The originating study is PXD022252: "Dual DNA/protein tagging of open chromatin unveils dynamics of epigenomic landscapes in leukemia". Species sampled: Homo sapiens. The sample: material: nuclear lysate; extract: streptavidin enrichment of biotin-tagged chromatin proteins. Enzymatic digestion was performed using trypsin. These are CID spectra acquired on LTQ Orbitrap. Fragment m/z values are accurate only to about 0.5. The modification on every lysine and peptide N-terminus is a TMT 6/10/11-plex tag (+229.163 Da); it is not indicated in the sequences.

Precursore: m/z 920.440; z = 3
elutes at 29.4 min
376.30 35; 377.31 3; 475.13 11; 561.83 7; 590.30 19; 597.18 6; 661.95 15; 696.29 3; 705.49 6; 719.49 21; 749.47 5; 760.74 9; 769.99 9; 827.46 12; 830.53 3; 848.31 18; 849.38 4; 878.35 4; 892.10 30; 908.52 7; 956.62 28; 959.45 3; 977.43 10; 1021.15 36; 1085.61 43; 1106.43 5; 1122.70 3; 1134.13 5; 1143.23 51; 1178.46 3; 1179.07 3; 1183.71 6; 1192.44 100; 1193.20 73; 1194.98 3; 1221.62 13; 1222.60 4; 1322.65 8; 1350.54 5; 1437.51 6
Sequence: HLVAVEEDAESEDEEEEDVK [secure]
PTMs: only the fixed ones
Theoretical neutral mass: 2758.3074 Da
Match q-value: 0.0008
Source protein: Nucleophosmin (NPM1, P06748)
Residues: 115-134
Peak identities:
  376.30 y1
  377.31 y1 13C
  475.13 y2
  561.83 b8++
  590.30 y3
  597.18 b9++
  661.95 b10++
  696.29 b11-H2O++
  705.49 b11++
  719.49 y4 or y10++
  749.47 b5
  760.74 b12-H2O++
  769.99 b12++
  827.46 b13++
  848.31 y5
  849.38 y5 13C
  878.35 b6
  892.10 b14++
  956.62 b15++
  959.45 y6-H2O
  977.43 y6
  1021.15 b16++
  1085.61 b17++
  1106.43 y7
  1122.70 b8
  1134.13 b18-H2O++
  1143.23 b18++
  1192.44 b19++
  1221.62 y8
  1222.60 y8 13C
  1322.65 b10
  1350.54 y9
  1437.51 y10